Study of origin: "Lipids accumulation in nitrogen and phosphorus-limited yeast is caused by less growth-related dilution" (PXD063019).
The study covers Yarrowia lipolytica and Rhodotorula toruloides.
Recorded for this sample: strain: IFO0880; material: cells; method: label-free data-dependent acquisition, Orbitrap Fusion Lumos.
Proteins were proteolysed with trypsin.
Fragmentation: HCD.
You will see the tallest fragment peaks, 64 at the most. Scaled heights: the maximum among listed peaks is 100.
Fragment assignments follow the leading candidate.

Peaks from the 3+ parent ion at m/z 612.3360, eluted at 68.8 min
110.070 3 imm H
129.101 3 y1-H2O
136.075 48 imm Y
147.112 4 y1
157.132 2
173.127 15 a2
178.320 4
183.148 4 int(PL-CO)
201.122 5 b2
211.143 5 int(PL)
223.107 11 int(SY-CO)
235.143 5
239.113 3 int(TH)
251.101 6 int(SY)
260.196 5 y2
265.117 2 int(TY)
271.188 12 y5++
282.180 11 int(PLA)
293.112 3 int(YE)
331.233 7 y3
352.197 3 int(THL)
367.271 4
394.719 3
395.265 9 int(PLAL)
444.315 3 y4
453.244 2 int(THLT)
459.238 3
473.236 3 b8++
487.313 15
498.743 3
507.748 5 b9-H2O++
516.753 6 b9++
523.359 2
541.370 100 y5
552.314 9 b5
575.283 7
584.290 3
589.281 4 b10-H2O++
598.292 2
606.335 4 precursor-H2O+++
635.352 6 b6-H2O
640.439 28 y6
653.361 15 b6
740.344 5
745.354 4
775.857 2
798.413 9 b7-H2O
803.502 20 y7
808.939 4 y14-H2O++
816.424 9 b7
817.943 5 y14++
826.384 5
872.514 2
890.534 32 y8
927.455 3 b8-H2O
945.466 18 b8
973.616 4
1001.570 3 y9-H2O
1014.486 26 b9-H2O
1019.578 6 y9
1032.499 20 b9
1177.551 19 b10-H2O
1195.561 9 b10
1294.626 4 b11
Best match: TVTHLTYESYVPLALK
Assignment confidence: confident, 99%
Mods: none
Cleavages seen: 12 of 15
Order taken from the database: T1-V2, T3-L5